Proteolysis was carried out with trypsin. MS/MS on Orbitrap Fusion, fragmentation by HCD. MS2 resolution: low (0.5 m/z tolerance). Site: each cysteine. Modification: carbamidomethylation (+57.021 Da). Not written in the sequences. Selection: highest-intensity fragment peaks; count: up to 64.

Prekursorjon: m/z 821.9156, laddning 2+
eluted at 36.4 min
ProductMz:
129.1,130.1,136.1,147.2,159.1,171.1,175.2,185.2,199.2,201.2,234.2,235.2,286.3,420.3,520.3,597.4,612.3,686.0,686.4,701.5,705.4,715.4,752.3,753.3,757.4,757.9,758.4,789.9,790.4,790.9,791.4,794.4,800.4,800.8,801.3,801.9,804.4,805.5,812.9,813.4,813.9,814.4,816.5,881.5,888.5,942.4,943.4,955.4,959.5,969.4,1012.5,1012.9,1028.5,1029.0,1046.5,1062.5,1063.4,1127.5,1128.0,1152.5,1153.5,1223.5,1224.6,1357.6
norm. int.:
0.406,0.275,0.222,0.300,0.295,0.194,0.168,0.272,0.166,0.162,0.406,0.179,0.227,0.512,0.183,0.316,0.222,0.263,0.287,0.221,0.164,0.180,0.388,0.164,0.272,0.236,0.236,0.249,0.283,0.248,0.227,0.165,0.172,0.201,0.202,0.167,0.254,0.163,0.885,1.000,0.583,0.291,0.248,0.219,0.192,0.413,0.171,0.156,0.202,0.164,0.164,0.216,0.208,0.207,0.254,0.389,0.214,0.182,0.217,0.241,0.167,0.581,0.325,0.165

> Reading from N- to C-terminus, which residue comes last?
K, lysine.

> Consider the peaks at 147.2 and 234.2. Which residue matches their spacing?
Delta = 87.0; match: serine (S) (residue mass 87.0).

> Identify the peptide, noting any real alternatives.
ERPVDSGSNPLAWSK (confidence 99%)

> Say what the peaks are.
129.1 -> y1-H2O, 147.2 -> y1, 159.1 -> W immonium, 234.2 -> y2, 286.3 -> b2, 420.3 -> y3, 520.3 -> b10²⁺, 597.4 -> b5, 612.3 -> b12²⁺, 701.5 -> y6, 757.4 -> y14²⁺, 813.4 -> precursor-H2O²⁺, 942.4 -> b9, 943.4 -> b9 13C, 959.5 -> y9, 1046.5 -> y10, 1152.5 -> b11, 1153.5 -> b11 13C, 1223.5 -> b12, 1224.6 -> b12 13C